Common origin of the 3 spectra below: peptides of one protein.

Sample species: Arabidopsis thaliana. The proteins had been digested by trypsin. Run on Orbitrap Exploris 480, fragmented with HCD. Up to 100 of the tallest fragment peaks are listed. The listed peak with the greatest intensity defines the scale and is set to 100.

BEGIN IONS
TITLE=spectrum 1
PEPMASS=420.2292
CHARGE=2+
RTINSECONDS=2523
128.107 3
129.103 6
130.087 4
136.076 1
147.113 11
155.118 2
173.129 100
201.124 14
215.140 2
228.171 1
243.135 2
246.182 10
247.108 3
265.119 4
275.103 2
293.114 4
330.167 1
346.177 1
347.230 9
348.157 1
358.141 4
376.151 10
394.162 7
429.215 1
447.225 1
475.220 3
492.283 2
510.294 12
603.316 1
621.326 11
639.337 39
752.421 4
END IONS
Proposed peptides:
1) SLEYTVK 0.99
Peak assignments:
147.113  y1 +K
246.182  y2 +V
347.230  y3 +T
510.294  y4 +Y
639.337  y5 +E
752.421  y6 +L
201.124  b2 +SL
330.167  b3 +E
129.103  y1-H2O
130.087  y1-NH3
228.171  y2-H2O
492.283  y4-H2O
621.326  y5-H2O
475.220  b4-H2O
173.129  a2
215.140  int LE-CO
243.135  int LE
247.108  int YT-H2O
265.119  int YT
275.103  int EY-H2O
293.114  int EY
376.151  int EYT-H2O
394.162  int EYT
136.076  immonium Y

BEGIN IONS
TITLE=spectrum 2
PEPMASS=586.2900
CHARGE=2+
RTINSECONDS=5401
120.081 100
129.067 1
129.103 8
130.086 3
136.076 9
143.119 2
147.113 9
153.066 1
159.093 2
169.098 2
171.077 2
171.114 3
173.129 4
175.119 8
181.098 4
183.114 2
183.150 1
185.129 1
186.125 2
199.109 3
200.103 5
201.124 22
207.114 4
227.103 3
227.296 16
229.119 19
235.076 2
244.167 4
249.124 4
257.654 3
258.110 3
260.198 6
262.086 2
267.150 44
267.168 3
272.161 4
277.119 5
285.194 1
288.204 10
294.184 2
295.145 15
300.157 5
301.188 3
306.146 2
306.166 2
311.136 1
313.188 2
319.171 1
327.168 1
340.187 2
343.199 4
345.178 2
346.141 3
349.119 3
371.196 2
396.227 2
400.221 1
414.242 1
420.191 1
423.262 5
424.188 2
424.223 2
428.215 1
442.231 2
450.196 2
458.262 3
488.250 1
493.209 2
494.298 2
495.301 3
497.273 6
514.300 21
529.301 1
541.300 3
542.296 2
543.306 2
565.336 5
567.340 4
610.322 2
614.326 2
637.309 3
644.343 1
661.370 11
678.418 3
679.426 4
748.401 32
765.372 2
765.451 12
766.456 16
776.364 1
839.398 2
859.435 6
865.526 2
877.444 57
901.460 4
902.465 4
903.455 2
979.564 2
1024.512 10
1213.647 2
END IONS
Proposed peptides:
1) FFESFPELR 0.99
Peak assignments:
175.119  y1 +R
288.204  y2 +L
514.300  y4 +PE
257.654  y4(2+)
661.370  y5 +F
748.401  y6 +S
877.444  y7 +E
1024.512  y8 +F
295.145  b2 +FF
424.188  b3 +E
400.221  y3-NH3
497.273  y4-NH3
644.343  y5-NH3
859.435  y7-H2O
493.209  b4-H2O
267.150  a2
199.109  int PE-CO
227.103  int PE
249.124  int FE-CO
277.119  int FE
340.187  int PEL
120.081  immonium F

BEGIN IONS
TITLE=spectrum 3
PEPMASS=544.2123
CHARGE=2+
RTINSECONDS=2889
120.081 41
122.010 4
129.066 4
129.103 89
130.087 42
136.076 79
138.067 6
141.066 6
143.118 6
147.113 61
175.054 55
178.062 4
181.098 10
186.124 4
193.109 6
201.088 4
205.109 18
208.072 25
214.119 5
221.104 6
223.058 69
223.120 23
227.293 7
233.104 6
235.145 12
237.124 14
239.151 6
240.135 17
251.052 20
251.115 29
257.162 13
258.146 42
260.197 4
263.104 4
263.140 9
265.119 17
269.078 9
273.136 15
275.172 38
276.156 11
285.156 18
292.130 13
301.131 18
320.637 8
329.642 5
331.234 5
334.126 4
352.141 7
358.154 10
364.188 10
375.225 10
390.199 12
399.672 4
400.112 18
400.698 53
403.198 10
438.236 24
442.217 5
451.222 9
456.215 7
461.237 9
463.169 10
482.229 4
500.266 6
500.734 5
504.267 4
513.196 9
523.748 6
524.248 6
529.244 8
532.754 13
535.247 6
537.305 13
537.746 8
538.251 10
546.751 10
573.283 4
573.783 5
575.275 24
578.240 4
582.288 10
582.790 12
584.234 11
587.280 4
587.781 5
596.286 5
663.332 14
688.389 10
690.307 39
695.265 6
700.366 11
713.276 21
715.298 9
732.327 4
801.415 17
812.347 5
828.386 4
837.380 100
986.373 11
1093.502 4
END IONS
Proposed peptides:
1) TC(mmts)FDNADGAK 0.99
Peak assignments:
147.113  y1 +K
275.172  y3 +GA
390.199  y4 +D
461.237  y5 +A
575.275  y6 +N
690.307  y7 +D
837.380  y8 +F
986.373  y9 +C(mmts)
251.052  b2 +TC(mmts)
129.103  y1-H2O
130.087  y1-NH3
257.162  y3-H2O
258.146  y3-NH3
223.058  a2
120.081  immonium F

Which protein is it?
Probable disease resistance protein At5g45510 (At5g45510, Q8VZC7).

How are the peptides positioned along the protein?
SLEYTVK (409-415), FFESFPELR (696-704), TCFDNADGAK (762-771).

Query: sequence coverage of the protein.
Of the 1222 residues in the protein, the peptides cover 26, or 2%.